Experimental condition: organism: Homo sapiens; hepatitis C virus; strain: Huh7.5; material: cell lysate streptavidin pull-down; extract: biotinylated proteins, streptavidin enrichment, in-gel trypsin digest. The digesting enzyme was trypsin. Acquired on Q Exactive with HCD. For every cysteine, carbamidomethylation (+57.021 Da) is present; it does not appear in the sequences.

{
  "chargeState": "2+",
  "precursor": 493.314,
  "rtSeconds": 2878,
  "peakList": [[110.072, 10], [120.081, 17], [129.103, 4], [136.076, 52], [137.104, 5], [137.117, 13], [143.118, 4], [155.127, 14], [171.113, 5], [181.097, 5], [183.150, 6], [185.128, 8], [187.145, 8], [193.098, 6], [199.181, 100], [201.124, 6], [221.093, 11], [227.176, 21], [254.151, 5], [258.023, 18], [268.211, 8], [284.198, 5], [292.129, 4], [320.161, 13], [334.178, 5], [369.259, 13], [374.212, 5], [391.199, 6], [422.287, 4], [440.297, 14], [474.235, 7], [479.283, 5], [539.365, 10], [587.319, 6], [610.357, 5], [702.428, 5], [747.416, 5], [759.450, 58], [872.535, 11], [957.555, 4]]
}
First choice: LLGYVATLK[+8.0142]
Chance of being right: 0.99
Runners-up: none
Elemental formula: C41[13C]6H80N8[15N]2O12
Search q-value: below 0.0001
Precursor neutral mass: 984.613 Da
Peak identities: 136.076 = imm(Y) | 137.117 = y1-H2O | 143.118 = internal LG-CO | 155.127 = y1 | 171.113 = internal LG | 193.098 = internal GY-CO | 199.181 = a2 | 221.093 = internal GY | 227.176 = b2 | 268.211 = y2 | 284.198 = b3 | 320.161 = internal GYV | 334.178 = internal LGY | 369.259 = y3 | 391.199 = internal GYVA | 422.287 = y4-H2O | 440.297 = y4 | 539.365 = y5 | 702.428 = y6 | 759.450 = y7 | 872.535 = y8